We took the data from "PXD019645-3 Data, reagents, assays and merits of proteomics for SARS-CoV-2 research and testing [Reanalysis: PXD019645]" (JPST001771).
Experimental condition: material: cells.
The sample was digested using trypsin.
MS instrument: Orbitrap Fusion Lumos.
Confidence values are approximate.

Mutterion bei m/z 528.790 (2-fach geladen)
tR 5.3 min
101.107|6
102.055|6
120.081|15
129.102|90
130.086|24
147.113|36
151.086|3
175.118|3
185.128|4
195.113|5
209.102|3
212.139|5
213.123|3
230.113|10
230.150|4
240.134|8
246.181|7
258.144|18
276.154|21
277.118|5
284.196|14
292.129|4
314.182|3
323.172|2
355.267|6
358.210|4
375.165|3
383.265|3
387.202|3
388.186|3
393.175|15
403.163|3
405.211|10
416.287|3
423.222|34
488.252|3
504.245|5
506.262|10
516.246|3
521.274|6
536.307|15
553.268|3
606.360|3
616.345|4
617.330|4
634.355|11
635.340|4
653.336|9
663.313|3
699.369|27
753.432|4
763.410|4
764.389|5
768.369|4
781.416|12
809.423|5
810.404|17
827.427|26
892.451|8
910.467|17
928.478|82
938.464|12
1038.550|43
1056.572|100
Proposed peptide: KTQYLFEK (secure)
Matched intensity: 82% | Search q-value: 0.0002 | Measured neutral mass: 1055.565 Da | Order not shown by the fragments: none
Marked peaks: y1 (147.113), y2 (276.154), y3 (423.222), y4 (536.307), y5 (699.369), y6 (827.427), y7 (928.478), b2 (230.150), b3 (358.210), b4 (521.274), b5 (634.355), b6 (781.416), b7 (910.467), y1-H2O (129.102), y1-NH3 (130.086), y2-H2O (258.144), y3-H2O (405.211), y6-H2O (809.423), y6-NH3 (810.404), b2-H2O (212.139), b2-NH3 (213.123), b4-NH3 (504.245), b5-H2O (616.345), b5-NH3 (617.330), b6-H2O (763.410), b6-NH3 (764.389), b7-H2O (892.451), a1 (101.107), a5 (606.360), a6 (753.432), prec (1056.572), int(TQ) (230.113), int(FE) (277.118), int(QY) (292.129), int(TQY-H2O) (375.165), int(TQY) (393.175), int(TQYL) (506.262), int(YLFE) (553.268), Imm-E (102.055), Imm-F (120.081)